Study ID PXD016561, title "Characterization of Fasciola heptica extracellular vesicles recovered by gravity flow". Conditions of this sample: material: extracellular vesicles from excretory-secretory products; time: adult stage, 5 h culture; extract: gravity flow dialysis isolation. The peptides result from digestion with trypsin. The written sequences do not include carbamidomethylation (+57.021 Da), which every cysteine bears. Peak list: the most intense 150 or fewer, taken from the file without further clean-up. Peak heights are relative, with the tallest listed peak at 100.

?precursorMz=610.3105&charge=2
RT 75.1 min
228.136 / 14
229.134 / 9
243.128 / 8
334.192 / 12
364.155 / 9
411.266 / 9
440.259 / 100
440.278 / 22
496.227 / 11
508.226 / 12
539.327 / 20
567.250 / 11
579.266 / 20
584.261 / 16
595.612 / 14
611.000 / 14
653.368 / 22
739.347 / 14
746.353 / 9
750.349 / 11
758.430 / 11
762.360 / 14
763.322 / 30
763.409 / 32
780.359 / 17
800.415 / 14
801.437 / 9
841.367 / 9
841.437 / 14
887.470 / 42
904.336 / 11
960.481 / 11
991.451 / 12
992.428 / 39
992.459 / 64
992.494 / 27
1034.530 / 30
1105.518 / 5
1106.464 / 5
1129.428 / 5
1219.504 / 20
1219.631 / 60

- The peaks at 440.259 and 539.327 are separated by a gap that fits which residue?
  The step is 99.068; valine (V) has residue mass 99.068 and matches it.

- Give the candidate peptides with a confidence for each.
  GQFSFNVPPAR (confidence 90%)

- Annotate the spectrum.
  440.259 [y(4)], 539.327 [y(5)], 567.250 [b(5)], 653.368 [y(6)], 762.360 [b(7)-H2O], 763.322 [b(7)-NH3], 780.359 [b(7)], 887.470 [y(8)], 1034.530 [y(9)]

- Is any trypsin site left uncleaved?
  The peptide contains none.

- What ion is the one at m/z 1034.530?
  The peak at m/z 1034.530 is assigned to y(9), which represents the last 9 residues (FSFNVPPAR), charge 1+.